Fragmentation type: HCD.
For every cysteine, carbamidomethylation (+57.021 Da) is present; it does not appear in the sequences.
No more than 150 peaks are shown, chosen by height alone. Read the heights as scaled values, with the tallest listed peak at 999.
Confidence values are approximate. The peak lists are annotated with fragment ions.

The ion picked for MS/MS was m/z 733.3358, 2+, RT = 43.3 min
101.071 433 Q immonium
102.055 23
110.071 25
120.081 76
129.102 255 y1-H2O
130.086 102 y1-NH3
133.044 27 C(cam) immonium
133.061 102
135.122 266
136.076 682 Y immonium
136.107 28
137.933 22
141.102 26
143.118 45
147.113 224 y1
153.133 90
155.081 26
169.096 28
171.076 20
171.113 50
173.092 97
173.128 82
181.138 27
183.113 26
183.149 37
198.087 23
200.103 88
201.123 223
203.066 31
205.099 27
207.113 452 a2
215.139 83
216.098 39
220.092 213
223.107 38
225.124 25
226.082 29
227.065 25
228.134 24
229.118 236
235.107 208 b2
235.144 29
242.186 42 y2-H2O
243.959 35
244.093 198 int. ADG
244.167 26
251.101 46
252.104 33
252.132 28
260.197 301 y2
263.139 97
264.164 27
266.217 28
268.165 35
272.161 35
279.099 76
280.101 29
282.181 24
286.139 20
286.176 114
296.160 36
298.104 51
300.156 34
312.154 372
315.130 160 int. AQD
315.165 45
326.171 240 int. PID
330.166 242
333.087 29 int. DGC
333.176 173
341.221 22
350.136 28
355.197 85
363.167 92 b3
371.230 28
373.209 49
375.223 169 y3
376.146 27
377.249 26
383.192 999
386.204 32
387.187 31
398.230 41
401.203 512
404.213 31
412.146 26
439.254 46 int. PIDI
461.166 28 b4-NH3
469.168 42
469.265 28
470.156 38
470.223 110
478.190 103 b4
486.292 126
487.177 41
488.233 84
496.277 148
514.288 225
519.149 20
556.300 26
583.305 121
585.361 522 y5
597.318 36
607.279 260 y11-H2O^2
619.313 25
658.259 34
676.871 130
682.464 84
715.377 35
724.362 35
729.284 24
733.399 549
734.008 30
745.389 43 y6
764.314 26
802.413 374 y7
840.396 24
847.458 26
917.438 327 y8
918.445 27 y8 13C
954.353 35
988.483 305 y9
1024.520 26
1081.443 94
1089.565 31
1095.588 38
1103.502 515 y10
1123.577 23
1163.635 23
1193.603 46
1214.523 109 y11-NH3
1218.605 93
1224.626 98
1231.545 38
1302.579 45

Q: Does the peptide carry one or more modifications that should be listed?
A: Negative.

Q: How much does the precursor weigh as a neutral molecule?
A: M = (m/z − 1.00728) × 2 = 1464.657 Da.

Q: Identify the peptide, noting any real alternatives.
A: YAQDADGCPIDIK (very high)

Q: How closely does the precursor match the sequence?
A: Theoretical m/z 733.3350; mass error +1.1 ppm.

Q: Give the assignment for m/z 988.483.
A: For m/z 988.483, the assignment is y9: the last 9 residues (ADGCPIDIK), charge 1+.